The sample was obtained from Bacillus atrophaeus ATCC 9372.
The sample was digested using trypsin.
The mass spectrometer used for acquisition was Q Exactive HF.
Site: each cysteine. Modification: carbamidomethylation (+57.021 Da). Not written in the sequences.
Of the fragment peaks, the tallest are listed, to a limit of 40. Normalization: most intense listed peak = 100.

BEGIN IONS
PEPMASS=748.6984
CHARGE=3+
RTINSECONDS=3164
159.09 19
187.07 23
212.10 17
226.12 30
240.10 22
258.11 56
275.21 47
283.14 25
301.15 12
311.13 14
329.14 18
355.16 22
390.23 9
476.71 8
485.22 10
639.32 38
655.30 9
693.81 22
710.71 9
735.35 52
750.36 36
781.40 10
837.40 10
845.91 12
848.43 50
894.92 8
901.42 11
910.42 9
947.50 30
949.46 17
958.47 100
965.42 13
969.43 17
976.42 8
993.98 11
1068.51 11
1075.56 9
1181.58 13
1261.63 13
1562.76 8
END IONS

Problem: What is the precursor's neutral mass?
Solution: 2243.073 Da, i.e. (m/z − 1.00728) × 3.

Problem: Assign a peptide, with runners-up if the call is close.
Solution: EGAAPQEGKDWQVISEEDKK, 0.99

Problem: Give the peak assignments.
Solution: 275.21 is y2+, 390.23 is y3+, 735.35 is y6+, 848.43 is y7+, 947.50 is y8+, 1075.56 is y9+, 1261.63 is y10+, 781.40 is y13++, 845.91 is y14++, 958.47 is y16++, 993.98 is y17++, 187.07 is b2+, 258.11 is b3+, 329.14 is b4+, 837.40 is y14-NH3++, 901.42 is y15-NH3++, 949.46 is y16-H2O++, 240.10 is b3-H2O+, 311.13 is b4-H2O+, 965.42 is b10-H2O+, 976.42 is b18-H2O++, 301.15 is a4+, 226.12 is int PQ, 355.16 is int PQE, 655.30 is int PQEGKD, 159.09 is imm(W)

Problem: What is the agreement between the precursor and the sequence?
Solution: Calculation gives m/z 748.6975, hence an error of +1.2 ppm.

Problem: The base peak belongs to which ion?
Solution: m/z 958.47 corresponds to y16++, i.e. the last 16 residues (PQEGKDWQVISEEDKK), charge 2+.

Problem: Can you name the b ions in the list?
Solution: b2, b3 and b4.

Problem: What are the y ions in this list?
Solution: y2, y3, y6, y7, y8, y9, y10, y13, y14, y16 and y17.